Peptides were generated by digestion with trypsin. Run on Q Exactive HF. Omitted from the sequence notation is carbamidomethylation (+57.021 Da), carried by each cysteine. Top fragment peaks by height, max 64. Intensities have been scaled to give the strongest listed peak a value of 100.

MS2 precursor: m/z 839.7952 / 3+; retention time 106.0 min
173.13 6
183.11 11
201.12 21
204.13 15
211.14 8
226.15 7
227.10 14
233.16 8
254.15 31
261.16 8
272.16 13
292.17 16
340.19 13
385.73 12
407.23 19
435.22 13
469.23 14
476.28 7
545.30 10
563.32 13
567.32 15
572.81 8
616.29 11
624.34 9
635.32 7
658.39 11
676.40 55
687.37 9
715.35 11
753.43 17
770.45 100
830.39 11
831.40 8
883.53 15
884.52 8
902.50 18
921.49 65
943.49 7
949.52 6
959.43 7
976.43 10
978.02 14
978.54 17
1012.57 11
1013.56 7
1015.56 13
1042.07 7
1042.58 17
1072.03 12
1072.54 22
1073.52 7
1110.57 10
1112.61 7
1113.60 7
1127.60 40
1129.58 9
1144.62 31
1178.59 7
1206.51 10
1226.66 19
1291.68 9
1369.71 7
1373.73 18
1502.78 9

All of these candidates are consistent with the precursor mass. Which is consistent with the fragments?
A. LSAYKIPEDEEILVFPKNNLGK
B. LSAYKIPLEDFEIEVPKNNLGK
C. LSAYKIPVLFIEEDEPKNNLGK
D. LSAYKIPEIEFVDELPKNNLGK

Candidate D: LSAYKIPEIEFVDELPKNNLGK.

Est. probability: 99%
Assignments: a2 = 173.13; b2-18 = 183.11; b2 = 201.12; y2 = 204.13; int. IP = 211.14; int. PK = 226.15; int. PE = 227.10; b3-18 = 254.15; b3 = 272.16; int. YK = 292.17; int. IPE = 340.19; y7^2 = 385.73; a4 = 407.23; b4 = 435.22; int. PEIE = 469.23; int. AYKI = 476.28; y5 = 545.30; b5 = 563.32; int. PKNNL = 567.32; b10^2 = 572.81; int. PEIEF = 616.29; int. PKNNLG = 624.34; b6-18 = 658.39; b6 = 676.40; y12^2 = 687.37; y7-17 = 753.43; y7 = 770.45; y8 = 883.53; b8 = 902.50; y16^2 = 921.49; y17^2 = 978.02; y9 = 1012.57; b9 = 1015.56; y18^2 = 1042.07; y10-17 = 1110.57; y10 = 1127.60; b10 = 1144.62; y11 = 1226.66; b11 = 1291.68; y12 = 1373.73; y13 = 1502.78